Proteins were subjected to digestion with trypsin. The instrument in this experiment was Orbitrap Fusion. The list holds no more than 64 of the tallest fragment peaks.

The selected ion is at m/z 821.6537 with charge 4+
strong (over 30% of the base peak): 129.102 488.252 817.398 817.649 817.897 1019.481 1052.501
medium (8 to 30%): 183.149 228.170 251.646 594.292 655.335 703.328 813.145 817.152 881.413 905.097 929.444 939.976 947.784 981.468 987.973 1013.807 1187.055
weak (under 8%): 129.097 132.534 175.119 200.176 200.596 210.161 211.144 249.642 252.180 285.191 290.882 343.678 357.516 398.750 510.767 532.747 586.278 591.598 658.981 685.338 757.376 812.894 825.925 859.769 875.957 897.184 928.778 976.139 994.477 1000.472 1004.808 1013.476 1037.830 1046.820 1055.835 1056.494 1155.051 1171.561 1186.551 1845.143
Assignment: KVGGTGAAGGRPGNEPMLVEMSPDGSSLENGRR
Estimated confidence: 0.99
Not ruled out: none
Theoretical neutral mass: 3282.5834 Da
Precursor error: +0.7 ppm
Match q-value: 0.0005
Observed mass: 3282.586 Da
Fragment annotation: 175.119 (y1+), 200.176 (a2+), 210.161 (b2-H2O+), 211.144 (b2-NH3+), 228.170 (b2+), 251.646 (y4++), 285.191 (b3+), 488.252 (y9++), 594.292 (y11++), 655.335 (b15++), 658.981 (y18+++), 703.328 (y13++), 817.152 (precursor-H2O++++), 817.398 (precursor-H2O++++ M+1), 817.649 (precursor-H2O++++ M+2), 817.897 (precursor-H2O++++ M+3), 825.925 (b18++), 881.413 (y25+++), 905.097 (y26+++), 928.778 (y27+++), 939.976 (b20++), 947.784 (y28+++), 981.468 (y29+++), 987.973 (y18++), 1000.472 (y30+++), 1019.481 (y31+++), 1052.501 (y19++), 1155.051 (b24++), 1186.551 (y22++), 1187.055 (y22++ M+1)